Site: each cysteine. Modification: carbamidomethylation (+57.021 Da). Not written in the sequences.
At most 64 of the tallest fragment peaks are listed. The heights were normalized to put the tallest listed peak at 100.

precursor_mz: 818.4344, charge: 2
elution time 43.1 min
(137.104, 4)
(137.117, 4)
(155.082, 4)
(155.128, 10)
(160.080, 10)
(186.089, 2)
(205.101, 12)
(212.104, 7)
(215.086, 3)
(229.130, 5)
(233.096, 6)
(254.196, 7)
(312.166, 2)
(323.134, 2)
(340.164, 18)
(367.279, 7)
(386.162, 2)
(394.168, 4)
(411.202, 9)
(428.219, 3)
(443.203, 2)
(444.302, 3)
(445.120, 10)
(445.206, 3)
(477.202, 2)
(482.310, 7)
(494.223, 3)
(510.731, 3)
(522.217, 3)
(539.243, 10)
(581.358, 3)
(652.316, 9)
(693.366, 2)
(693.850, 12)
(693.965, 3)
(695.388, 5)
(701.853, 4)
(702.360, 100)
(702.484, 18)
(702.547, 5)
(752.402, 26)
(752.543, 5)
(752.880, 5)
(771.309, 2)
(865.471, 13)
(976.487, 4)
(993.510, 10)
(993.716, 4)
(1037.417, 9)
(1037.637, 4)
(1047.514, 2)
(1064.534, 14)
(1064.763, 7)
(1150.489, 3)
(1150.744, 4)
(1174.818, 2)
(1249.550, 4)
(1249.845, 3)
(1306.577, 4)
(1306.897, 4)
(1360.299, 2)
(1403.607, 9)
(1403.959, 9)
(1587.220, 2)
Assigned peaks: 155.128 y1 +K(+8.01), 254.196 y2 +V, 367.279 y3 +L, 482.310 y4 +D, 233.096 b2 +MT, 137.117 y1-H2O, 215.086 b2-H2O, 205.101 a2
Leading candidate: MTPGGQAQIGNVDLVK(+8.01) [high]
PTMs: a heavy SILAC label on K16; Chemical formula: C63[13C]6H118N18[15N]2O23S; Mass error: +0.1 ppm; Intensity explained: 12%; Cleavages seen: 5 of 15; Source protein: N-acetylglucosamine repressor (nagC, P0AF22); Residues: 1-16; Species: Escherichia coli; Order taken from the database: M1-T2, P3-V12

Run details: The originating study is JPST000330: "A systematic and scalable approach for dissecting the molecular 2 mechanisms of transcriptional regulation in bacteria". Source organism: Escherichia coli. The digestion used trypsin. These are HCD spectra acquired on LTQ Orbitrap Elite.